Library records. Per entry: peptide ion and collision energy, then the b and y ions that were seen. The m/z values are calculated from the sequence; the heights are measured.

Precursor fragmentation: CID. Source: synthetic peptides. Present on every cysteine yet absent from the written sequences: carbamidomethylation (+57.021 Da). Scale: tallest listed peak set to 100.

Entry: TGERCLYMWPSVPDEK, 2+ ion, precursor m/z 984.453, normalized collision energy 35
276.155 | 1.3 y2; 391.182 | 1.7 y3; 444.220 | 0.9 b4; 479.237 | 0.1 y8^2; 488.235 | 48.2 y4; 506.223 | 0.4 b8^2; 544.758 | 0.3 y9^2; 587.304 | 4.1 y5
599.263 | 0.6 b9^2; 604.251 | 1.2 b5; 626.289 | 0.8 y10^2; 647.789 | 1.0 b10^2; 674.336 | 2.4 y6; 691.305 | 1.3 b11^2; 717.335 | 5.2 b6; 740.839 | 1.3 b12^2
762.847 | 0.8 y12^2; 771.388 | 57.5 y7; 789.366 | 0.9 b13^2; 840.897 | 10.0 y13^2; 846.879 | 1.2 b14^2; 880.398 | 9.4 b7; 905.419 | 2.2 y14^2; 911.400 | 3.4 b15^2
933.929 | 1.2 y15^2; 957.468 | 22.8 y8; 1011.439 | 25.5 b8; 1088.508 | 6.9 y9; 1197.518 | 95.3 b9; 1251.571 | 5.1 y10; 1294.571 | 3.4 b10; 1364.656 | 1.7 y11
1381.603 | 7.5 b11; 1480.671 | 100.0 b12; 1524.686 | 1.8 y12; 1577.724 | 0.3 b13; 1692.751 | 28.3 b14; 1821.793 | 2.0 b15; 1866.851 | 0.2 y15

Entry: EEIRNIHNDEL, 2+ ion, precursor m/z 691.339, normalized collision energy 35
261.145 | 4.6 y2; 376.171 | 1.1 y3; 490.214 | 5.4 y4; 503.757 | 18.3 b8^2; 505.754 | 2.4 y8^2; 528.278 | 3.2 b4; 561.270 | 45.2 b9^2; 562.296 | 33.2 y9^2
625.792 | 100.0 b10^2; 627.273 | 47.6 y5; 642.321 | 14.0 b5; 740.357 | 3.2 y6; 755.405 | 15.9 b6; 892.464 | 38.7 b7; 1006.506 | 1.9 b8; 1010.501 | 1.4 y8
1121.533 | 3.0 b9

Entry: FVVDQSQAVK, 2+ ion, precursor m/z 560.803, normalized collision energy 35
246.181 | 3.0 y2; 247.144 | 42.4 b2; 317.218 | 4.6 y3; 330.687 | 0.5 y6^2; 346.213 | 10.6 b3; 388.201 | 0.1 y7^2; 437.735 | 16.8 y8^2; 445.277 | 4.2 y4
461.239 | 6.0 b4; 487.269 | 2.0 y9^2; 532.309 | 11.5 y5; 589.298 | 4.4 b5; 660.367 | 11.5 y6; 676.330 | 2.4 b6; 775.394 | 44.4 y7; 804.389 | 3.4 b7
874.463 | 100.0 y8; 875.426 | 36.3 b8; 973.531 | 0.9 y9; 974.494 | 16.3 b9

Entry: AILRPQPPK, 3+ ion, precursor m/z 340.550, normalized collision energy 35
147.113 | 1.3 y1; 171.113 | 0.1 y3^2; 185.128 | 100.0 b2; 227.660 | 6.6 b4^2; 235.142 | 0.1 y4^2; 244.166 | 4.4 y2; 276.187 | 0.1 b5^2; 283.668 | 3.2 y5^2
298.213 | 4.0 b3; 361.719 | 18.4 y6^2; 418.261 | 15.9 y7^2; 437.269 | 1.1 b8^2; 454.314 | 2.7 b4; 469.277 | 0.2 y4; 474.803 | 12.2 y8^2; 551.366 | 0.1 b5
566.330 | 3.2 y5; 679.425 | 0.3 b6